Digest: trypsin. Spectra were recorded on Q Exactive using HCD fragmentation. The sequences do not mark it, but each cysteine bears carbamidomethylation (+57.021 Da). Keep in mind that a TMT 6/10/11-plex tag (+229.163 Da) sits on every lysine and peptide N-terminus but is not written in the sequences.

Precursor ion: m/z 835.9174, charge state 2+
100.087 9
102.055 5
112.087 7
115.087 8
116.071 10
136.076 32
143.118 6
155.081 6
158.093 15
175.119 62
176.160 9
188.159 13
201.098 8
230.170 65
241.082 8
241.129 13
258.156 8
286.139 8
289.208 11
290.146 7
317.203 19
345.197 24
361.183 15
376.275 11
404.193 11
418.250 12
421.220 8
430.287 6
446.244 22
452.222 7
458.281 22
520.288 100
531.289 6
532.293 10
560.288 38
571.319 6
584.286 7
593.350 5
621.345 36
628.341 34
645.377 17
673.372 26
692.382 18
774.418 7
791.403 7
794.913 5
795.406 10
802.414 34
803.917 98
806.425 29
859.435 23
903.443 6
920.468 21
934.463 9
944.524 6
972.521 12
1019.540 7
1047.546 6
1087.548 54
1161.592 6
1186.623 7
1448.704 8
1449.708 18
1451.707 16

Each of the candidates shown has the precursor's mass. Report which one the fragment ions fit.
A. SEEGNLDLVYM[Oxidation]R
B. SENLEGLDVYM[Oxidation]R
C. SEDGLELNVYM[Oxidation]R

Option B.

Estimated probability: 99%
Peak identities:
| m/z | ion |
|---|---|
| 520.288 | y4-CH4SO |
| 803.917 | precursor-CH4SO 2+ |
| 230.170 | cleaved tag |
| 175.119 | y1 |
| 1087.548 | b8 |
| 560.288 | b3 |
| 802.414 | b5 |
| 136.076 | immonium Y |
| 673.372 | b4 |
| 859.435 | b6 |
| 446.244 | b2 |
| 317.203 | b1 |
| 645.377 | a4 |
| 158.093 | y1-NH3 |
| 972.521 | b7 |
| 418.250 | a2 |
| 289.208 | a1 |
| 532.293 | a3 |
| 934.463 | y8-CH4SO |
| 258.156 | y2-CH4SO |
| 421.220 | y3-CH4SO |
| 286.139 | internal GLD |
| 584.286 | y4 |
| 1186.623 | b9 |
| 774.418 | a5 |
| 112.087 | immonium R-NH3 |
| 1161.592 | y10-CH4SO |
| 1047.546 | y9-CH4SO |
| 944.524 | a7 |
| 102.055 | immonium E |